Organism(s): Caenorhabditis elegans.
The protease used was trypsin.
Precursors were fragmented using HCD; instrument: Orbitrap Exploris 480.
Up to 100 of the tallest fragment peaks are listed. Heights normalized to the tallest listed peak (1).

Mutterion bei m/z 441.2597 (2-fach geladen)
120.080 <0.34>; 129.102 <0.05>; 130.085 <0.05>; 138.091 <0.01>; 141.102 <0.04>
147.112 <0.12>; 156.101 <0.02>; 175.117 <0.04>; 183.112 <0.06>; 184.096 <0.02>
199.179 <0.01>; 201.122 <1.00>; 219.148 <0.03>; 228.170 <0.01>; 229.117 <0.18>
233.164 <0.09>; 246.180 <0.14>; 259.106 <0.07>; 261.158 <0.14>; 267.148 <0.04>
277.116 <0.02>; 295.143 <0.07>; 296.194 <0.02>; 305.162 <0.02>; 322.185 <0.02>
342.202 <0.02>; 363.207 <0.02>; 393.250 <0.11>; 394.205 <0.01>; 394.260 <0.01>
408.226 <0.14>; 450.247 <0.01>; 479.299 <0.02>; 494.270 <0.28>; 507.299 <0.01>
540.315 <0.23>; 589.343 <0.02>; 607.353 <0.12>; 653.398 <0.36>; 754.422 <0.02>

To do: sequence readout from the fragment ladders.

In neutral form, the 2+ precursor at m/z 441.2597 has a mass of 880.505 Da.

y series, read from the C-terminus, beginning at water plus a proton (19.018):
y1 147.112: +128.094 = K
y2 246.180: +99.068 = V
y3 393.250: +147.070 = F
y4 540.315: +147.065 = F
y5 653.398: +113.083 = L/I
Subtract the last y ion from the whole peptide (MH+): 228.11 = possibly D + L/I, or E + V

b ladder, starting at 1.007 for a proton, read from the N-terminus:
b2 229.117: +228.110 = possibly D + L/I, or E + V, or M + P
b3 342.202: +113.085 = L/I

Reading, N- to C-terminus: (228.110 Da)LFFVK (unresolved stretches are given as masses). I and L are not distinguished.

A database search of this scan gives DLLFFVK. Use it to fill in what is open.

Gap 228.110 -> DL (228.111)
The peptide's calculated mass is 880.506 Da.

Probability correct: 0.99
Assigned peaks: a2 = 201.122; y5 = 653.398; immonium F = 120.080; y4 = 540.315; b2 = 229.117; y2 = 246.180; int. LFF = 408.226; int. LF = 261.158; y1 = 147.112; y3 = 393.250; int. LF-CO = 233.164; int. FF = 295.143; y1-H2O = 129.102; y1-NH3 = 130.085; int. FF-CO = 267.148; b3 = 342.202; y2-H2O = 228.170